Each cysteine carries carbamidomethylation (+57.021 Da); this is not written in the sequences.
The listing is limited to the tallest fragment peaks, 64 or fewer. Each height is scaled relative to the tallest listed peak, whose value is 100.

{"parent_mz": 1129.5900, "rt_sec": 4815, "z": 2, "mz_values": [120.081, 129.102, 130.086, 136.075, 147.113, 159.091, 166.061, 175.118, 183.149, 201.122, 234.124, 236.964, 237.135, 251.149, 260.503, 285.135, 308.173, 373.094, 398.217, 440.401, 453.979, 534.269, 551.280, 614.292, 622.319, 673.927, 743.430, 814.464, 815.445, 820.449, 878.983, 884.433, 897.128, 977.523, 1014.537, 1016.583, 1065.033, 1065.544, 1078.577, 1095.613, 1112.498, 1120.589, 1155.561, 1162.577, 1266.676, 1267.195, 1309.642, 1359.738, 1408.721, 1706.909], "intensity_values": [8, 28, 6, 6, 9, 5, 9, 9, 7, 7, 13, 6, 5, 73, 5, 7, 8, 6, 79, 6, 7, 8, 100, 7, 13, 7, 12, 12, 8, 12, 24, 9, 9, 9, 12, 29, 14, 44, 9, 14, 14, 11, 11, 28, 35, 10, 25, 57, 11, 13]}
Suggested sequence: KPPNLEGIVFPGESGLAPGSYK isolated at M+1, 0.90
Molecular formula: C104H161N25O31
Theoretical neutral mass: 2256.1790 Da
Bonds covered: 7 of 21
Taxon: Homo sapiens
Neutral mass: 2257.165 Da (M+1 peak)
Residues whose order the peaks leave open: P2-I8, P11-L16, P18-Y21
Identified fragments: 120.081 imm F, 129.102 y1-H2O, 130.086 y1-NH3, 136.075 imm Y, 147.113 y1, 551.280 y5, 622.319 y6, 1065.033 y21++, 1065.544 y21++ 13C, 1078.577 b10-NH3, 1095.613 b10, 1120.589 prec-NH3++, 1162.577 y12, 1309.642 y13, 1408.721 y14, 1706.909 b17

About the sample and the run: Organism of origin: Homo sapiens. Sample details: run type: fraction series; strain: HEK293; material: cells; dose: 1 mg peptide; fraction: 04. Proteolysis: trypsin. Fragment ions were generated by HCD.